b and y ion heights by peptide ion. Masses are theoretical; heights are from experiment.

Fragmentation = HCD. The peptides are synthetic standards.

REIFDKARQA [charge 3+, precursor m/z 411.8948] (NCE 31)
218.114 30 y2
286.151 320 b2
287.177 130 y5(2+)
344.690 50 y6(2+)
374.215 270 y3
399.235 829 b3
418.225 30 y7(2+)
430.735 40 b7(2+)
445.252 999 y4
474.767 10 y8(2+)
508.785 60 b8(2+)
539.288 20 y9(2+)
546.303 260 b4
572.815 20 b9(2+)
573.347 330 y5
661.330 410 b5
688.374 250 y6
789.425 10 b6
835.442 40 y7

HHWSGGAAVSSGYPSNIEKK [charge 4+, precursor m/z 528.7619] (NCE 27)
147.113 90 y1
231.106 20 b3(2+)
274.622 30 b4(2+)
275.125 140 b2
275.208 80 y2
303.133 30 b5(2+)
331.643 140 b6(2+)
367.162 579 b7(2+)
402.680 480 b8(2+)
404.250 30 y3
408.235 430 y7(2+)
436.898 30 y12(3+)
452.215 160 b9(2+)
461.204 40 b3
484.256 10 y14(3+)
489.766 70 y8(2+)
495.731 80 b10(2+)
517.334 20 y4
518.277 170 y9(2+)
522.270 50 y16(3+)
548.236 50 b4
561.793 310 y10(2+)
567.757 80 b12(2+)
605.309 999 y11(2+)
613.307 20 y18(3+)
631.377 40 y5
649.289 30 b13(2+)
654.843 380 y12(2+)
662.279 160 b6
690.362 240 y13(2+)
718.409 80 y6
725.880 40 y14(2+)
733.316 300 b7
754.391 50 y15(2+)
782.902 80 y16(2+)
804.354 569 b8
815.462 769 y7
826.418 10 y17(2+)
903.422 70 b9
978.525 30 y8
1035.547 50 y9
1122.579 40 y10
1134.508 10 b12
1209.611 40 y11

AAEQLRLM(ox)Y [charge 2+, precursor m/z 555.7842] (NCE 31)
143.081 999 b2
182.081 649 y1
272.124 280 b3
329.117 250 y2
335.188 90 b6(2+)
391.730 70 b7(2+)
400.183 170 b4
420.226 50 y6(2+)
442.201 140 y3
465.247 70 b8(2+)
484.747 40 y7(2+)
513.267 50 b5
520.266 40 y8(2+)
598.302 739 y4
669.368 370 b6
711.386 939 y5
782.452 230 b7
839.444 959 y6
929.487 200 b8
968.487 689 y7
1039.524 110 y8

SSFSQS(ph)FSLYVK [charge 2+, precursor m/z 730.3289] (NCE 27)
147.113 849 y1
175.071 350 b2
246.181 709 y2
322.140 250 b3
409.172 240 b4
409.245 829 y3
522.329 280 y4
526.247 150 y8(2+)
537.230 100 b5
569.763 210 y9(2+)
609.361 619 y5
643.297 589 y10(2+)
686.813 70 y11(2+)
756.429 440 y6
923.427 819 y7
1051.486 130 y8
1138.518 999 y9
1285.586 160 y10

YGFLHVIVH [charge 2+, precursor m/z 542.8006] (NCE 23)
156.077 999 y1
221.092 110 b2
255.145 210 y2
302.682 50 y5(2+)
359.224 130 y6(2+)
368.160 410 b3
368.229 130 y3
432.758 350 y7(2+)
461.269 390 y8(2+)
467.298 190 y4
481.245 100 b4
604.357 619 y5
618.303 170 b5
717.441 200 y6
830.456 220 b7
864.509 60 y7
921.531 60 y8
929.524 849 b8

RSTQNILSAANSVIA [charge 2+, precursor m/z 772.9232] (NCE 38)
203.139 509 y2
407.233 220 b7(2+)
450.749 210 b8(2+)
587.290 559 b5
622.323 370 b12(2+)
700.374 999 b6
813.458 899 b7
900.490 539 b8
971.527 599 b9
1042.564 609 b10
1156.607 190 b11
1243.639 200 b12

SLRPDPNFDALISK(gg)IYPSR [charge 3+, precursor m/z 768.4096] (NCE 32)
175.119 170 y1
201.123 80 b2
357.224 160 b3
359.204 460 y3
439.248 70 y6(2+)
464.238 90 b8(2+)
482.764 70 y7(2+)
521.751 200 b9(2+)
522.267 609 y4
539.306 50 y8(2+)
557.270 220 b10(2+)
569.304 529 b5
613.812 60 b11(2+)
635.351 480 y5
666.357 60 b6
670.354 60 b12(2+)
780.400 240 b7
877.489 250 y6
925.476 40 y15(2+)
927.468 40 b8
964.521 999 y7
1042.495 270 b9
1077.605 460 y8
1113.532 440 b10
1190.689 130 y9
1226.616 350 b11
1261.726 50 y10
1339.700 130 b12
1376.753 50 y11
1426.733 70 b13

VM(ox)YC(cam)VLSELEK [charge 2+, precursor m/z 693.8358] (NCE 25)
147.113 50 y1
247.111 519 b2
276.155 40 y2
389.239 50 y3
410.174 120 b3
518.282 40 y4
570.205 70 b4
570.784 60 y9(2+)
605.314 200 y5
644.302 240 y10(2+)
669.273 60 b5
718.398 230 y6
782.358 40 b6
817.467 160 y7
977.497 270 y8
998.432 10 b8
1140.561 999 y9
1240.559 10 b10
1287.596 30 y10

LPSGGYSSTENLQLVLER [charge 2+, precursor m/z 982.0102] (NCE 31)
175.119 430 y1
211.144 320 b2
298.176 120 b3
304.162 230 y2
355.198 40 b4
412.219 140 b5
417.246 739 y3
516.314 460 y4
575.282 190 b6
629.398 450 y5
662.314 50 b7
757.457 430 y6
850.394 30 b9
870.541 240 y7
925.468 999 y17(2+)
979.437 100 b10
984.584 490 y8
1093.480 110 b11
1113.626 370 y9
1206.564 50 b12
1214.674 509 y10
1301.706 579 y11
1334.622 40 b13
1388.738 949 y12
1551.801 210 y13
1608.823 140 y14
1665.844 170 y15
1752.876 250 y16

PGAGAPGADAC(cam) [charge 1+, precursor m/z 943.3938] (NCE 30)
226.119 80 b3
283.140 60 b4
354.177 160 b5
436.150 40 y4
451.230 50 b6
508.251 50 b7
579.289 70 b8
590.224 999 y6
661.261 60 y7
694.315 120 b9
765.353 50 b10

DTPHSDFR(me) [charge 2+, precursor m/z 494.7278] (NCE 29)
189.135 20 y1
217.082 40 b2
336.203 90 y2
338.164 320 y5(2+)
386.690 999 y6(2+)
451.230 20 y3
538.262 290 y4
653.253 10 b6
675.321 170 y5
772.374 200 y6

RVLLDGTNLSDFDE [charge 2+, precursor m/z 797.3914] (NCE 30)
148.060 320 y1
256.177 70 b2
263.087 639 y2
369.261 170 b3
410.156 180 y3
482.345 340 b4
491.788 220 b9(2+)
535.304 60 b10(2+)
592.817 50 b11(2+)
597.372 559 b5
612.215 40 y5
654.393 100 b6
755.441 260 b7
869.484 789 b8
982.568 519 b9
1069.600 340 b10
1184.627 999 b11
1331.695 200 b12
1446.722 90 b13

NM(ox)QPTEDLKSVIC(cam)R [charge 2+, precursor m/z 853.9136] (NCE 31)
175.119 120 y1
262.086 559 b2
335.150 70 y2
390.144 220 b3
448.234 130 y3
547.302 60 y4
610.819 30 y10(2+)
634.334 270 y5
659.345 310 y11(2+)
723.375 50 y12(2+)
762.429 110 y6
796.892 60 y13(2+)
875.513 190 y7
990.540 160 y8
1119.583 50 y9
1220.630 100 y10
1317.683 999 y11
1445.742 90 y12

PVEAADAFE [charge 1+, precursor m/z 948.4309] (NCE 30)
197.128 500 b2
295.129 90 y2
326.171 999 b3
397.208 829 b4
468.245 380 b5
583.272 719 b6
654.309 280 b7
801.378 110 b8